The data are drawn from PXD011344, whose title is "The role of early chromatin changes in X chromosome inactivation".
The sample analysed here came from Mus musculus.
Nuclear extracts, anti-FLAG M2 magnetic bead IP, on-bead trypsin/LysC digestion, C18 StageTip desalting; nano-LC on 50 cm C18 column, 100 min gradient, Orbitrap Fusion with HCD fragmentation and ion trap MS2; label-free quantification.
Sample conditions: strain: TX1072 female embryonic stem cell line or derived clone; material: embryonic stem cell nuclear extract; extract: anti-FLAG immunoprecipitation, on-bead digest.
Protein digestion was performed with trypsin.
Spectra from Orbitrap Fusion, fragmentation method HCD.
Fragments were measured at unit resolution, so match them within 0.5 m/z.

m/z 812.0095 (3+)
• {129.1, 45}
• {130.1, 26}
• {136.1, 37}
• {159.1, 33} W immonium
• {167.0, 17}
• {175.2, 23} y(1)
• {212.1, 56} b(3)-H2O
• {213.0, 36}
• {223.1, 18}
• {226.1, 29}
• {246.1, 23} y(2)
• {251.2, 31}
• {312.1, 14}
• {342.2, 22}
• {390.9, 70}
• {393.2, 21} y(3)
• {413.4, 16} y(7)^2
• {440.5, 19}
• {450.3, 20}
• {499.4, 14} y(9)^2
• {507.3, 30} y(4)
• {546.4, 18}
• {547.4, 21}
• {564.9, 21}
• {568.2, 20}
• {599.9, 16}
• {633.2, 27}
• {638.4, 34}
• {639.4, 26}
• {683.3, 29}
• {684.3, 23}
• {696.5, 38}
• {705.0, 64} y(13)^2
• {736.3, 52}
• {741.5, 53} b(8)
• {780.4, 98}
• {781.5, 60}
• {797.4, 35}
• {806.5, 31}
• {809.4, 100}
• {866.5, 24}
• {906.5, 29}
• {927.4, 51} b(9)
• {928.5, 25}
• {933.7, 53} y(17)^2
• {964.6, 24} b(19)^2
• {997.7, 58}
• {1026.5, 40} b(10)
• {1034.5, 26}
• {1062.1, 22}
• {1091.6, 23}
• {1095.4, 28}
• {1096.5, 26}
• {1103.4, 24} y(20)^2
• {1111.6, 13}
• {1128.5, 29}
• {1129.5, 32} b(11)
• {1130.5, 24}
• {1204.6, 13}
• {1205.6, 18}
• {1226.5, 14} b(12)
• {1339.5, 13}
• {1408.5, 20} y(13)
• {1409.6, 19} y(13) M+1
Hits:
1. GGDPKNGDWVCPNPS[Dehydrated]CGNM[Oxidation]NFAR	0.75
2. GGDPKNGDWVCPNP[Oxidation]S[Dehydrated]CGNMNFAR	0.05
3. something else	0.20
Same sequence; the site is what is uncertain.
From protein: TAF15 RNA polymerase II, TATA box binding protein (TBP)-associated factor (Taf15, Q8BQ46) | Protein positions: 348-370 | Species: Mus musculus